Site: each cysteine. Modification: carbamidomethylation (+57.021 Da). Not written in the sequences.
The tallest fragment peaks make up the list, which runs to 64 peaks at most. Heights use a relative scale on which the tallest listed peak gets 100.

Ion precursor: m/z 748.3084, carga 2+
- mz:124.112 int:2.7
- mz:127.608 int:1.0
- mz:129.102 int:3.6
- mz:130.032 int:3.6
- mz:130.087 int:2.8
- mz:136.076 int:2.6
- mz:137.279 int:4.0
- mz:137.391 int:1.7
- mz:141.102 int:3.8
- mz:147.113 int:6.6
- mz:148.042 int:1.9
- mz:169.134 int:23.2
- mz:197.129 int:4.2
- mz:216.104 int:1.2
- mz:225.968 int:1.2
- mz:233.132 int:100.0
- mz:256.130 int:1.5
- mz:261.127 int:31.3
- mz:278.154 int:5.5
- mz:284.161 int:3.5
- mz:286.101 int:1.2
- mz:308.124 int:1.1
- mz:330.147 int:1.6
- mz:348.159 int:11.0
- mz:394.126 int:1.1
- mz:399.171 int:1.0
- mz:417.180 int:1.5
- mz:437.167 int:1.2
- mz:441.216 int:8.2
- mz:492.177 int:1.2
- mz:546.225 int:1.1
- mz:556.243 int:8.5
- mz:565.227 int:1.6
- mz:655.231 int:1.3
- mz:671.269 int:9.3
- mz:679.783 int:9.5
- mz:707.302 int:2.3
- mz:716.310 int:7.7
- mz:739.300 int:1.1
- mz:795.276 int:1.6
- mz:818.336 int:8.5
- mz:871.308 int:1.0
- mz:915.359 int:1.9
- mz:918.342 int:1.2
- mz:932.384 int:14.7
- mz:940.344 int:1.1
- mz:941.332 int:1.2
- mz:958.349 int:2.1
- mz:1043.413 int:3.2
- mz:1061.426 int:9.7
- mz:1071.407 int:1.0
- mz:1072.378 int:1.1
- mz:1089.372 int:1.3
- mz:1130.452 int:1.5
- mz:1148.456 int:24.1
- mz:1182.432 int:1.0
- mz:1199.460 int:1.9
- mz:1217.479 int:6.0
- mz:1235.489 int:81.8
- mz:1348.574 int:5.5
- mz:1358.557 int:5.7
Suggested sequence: M[Oxidation]ISSENFDDYMK (confidence 99%)
Mods: oxidation on M1 | Monoisotopic mass: 1494.6007 Da | Precursor error: +1.0 ppm | Cleavages seen: 11 of 11 | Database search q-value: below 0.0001 | Measured neutral mass: 1494.602 Da
Peak assignments: y1 +K at 147.11; y2 +M at 278.15; y3 +Y at 441.22; y4 +D at 556.24; y5 +D at 671.27; y6 +F at 818.34; y7 +N at 932.38; y8 +E at 1061.43; y9 +S at 1148.46; y10 +S at 1235.49; y11 +I at 1348.57; b2 +M[Oxidation]I at 261.13; b3 +S at 348.16; y1-18 at 129.10; y1-17 at 130.09; y7-17 at 915.36; y8-18 at 1043.41; y9-18 at 1130.45; y10-18 at 1217.48; b2-64 at 197.13; b3-64 at 284.16; b3-18 at 330.15; b4-18 at 417.18; b5-18 at 546.23; a2 at 233.13; precursor-64^2 at 716.31; precursor-18^2 at 739.30; internal-DDY at 394.13; imm. Y at 136.08

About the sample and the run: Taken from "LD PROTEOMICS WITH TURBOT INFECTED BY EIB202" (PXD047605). The biological source of the sample is Scophthalmus maximus. Recorded for this sample: material: liver lipid droplets; time: 48 hours post-injection; treatment: PBS injection (control). Proteins were digested with trypsin. The instrument was Q Exactive HF, and the fragmentation method was HCD.